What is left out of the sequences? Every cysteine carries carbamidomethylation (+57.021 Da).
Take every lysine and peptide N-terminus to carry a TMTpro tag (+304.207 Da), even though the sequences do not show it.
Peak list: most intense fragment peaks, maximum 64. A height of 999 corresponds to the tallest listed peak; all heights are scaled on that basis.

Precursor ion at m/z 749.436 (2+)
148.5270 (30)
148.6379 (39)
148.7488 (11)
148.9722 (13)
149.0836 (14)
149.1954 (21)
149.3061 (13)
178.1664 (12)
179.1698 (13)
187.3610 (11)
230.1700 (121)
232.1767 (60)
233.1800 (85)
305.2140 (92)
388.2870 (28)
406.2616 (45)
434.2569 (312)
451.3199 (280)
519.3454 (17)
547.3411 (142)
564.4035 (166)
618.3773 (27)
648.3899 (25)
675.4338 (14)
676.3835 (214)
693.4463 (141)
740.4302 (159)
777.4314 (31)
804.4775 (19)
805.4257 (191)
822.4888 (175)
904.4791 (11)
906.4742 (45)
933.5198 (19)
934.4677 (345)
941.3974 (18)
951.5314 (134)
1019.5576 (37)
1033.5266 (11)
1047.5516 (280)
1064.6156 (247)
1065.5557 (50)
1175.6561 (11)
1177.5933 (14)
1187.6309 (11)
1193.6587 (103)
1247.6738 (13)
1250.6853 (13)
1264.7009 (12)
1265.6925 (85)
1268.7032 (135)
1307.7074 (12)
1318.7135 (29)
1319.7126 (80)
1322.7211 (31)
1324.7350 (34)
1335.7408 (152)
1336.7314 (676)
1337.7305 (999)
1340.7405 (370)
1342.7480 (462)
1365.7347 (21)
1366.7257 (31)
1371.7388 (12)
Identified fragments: 451.32 y1 +K, 564.40 y2 +L, 693.45 y3 +E, 822.49 y4 +E, 951.53 y5 +E, 1064.62 y6 +L, 434.26 b1 +E, 547.34 b2 +L, 676.38 b3 +E, 805.43 b4 +E, 934.47 b5 +E, 1047.55 b6 +L, 675.43 y3-H2O, 804.48 y4-H2O, 933.52 y5-H2O, 406.26 a1, 519.35 a2, 648.39 a3, 777.43 a4, 906.47 a5, 1019.56 a6, 740.43 precursor-H2O++, 305.21 tag ion
Top candidate: ELEEELK [medium] or EIEEELK [very low]
The I/L forms fit the peaks equally well.
Measured neutral mass: 1496.857 Da

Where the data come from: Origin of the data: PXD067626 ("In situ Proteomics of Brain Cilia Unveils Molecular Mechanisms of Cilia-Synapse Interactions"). The sample was prepared from Mus musculus. Experimental condition: extract: streptavidin-enriched biotinylated proteins; fraction: fraction 1. Protein digestion was performed with trypsin. Fragmentation method: HCD.